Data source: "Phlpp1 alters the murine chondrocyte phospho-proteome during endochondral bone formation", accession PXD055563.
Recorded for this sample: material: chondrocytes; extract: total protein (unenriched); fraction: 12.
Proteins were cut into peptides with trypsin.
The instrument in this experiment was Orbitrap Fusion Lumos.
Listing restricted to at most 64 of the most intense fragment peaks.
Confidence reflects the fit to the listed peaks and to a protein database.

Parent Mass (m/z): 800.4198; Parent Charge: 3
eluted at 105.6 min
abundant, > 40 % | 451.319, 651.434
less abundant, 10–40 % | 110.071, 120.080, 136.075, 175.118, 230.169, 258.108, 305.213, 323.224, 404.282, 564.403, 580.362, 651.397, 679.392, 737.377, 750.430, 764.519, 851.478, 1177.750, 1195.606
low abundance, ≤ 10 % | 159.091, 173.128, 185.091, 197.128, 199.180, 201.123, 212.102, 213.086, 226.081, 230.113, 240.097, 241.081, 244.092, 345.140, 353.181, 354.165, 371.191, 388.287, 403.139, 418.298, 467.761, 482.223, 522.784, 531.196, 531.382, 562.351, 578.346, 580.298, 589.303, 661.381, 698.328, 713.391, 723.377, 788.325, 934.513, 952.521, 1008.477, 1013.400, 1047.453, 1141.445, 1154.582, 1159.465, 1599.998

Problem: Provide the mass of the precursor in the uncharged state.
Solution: Mass (neutral) 2398.238 Da, computed as (m/z − 1.00728) × 3.

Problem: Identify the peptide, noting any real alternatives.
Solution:
1. QEIEC[+57.0215]QNQEYSLLLSIK[+304.2071], firm, 99%

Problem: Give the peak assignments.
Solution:
* 136.075 = Imm-Y
* 173.128 = internal SL-CO
* 201.123 = internal SL
* 230.113 = a2
* 240.097 = b2-H2O
* 241.081 = b2-NH3
* 258.108 = b2
* 305.213 = tag ion
* 353.181 = b3-H2O
* 354.165 = b3-NH3
* 371.191 = b3
* 403.139 = internal C[+57.0215]QN
* 451.319 = y1
* 482.223 = b4-H2O
* 531.196 = internal C[+57.0215]QNQ
* 564.403 = y2
* 651.434 = y3
* 764.519 = y4
* 788.325 = b6
* 1013.400 = b8-NH3
* 1141.445 = b9-H2O
* 1159.465 = b9

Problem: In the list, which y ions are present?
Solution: y1, y2, y3 and y4.

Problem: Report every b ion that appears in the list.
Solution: b2, b3, b6 and b9.

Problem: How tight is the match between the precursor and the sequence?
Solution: Since the calculated m/z is 800.4198, the error works out to 0.0 ppm.

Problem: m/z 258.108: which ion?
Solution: m/z 258.108 is assigned as b2, that is, the first 2 residues (QE), charge 1+.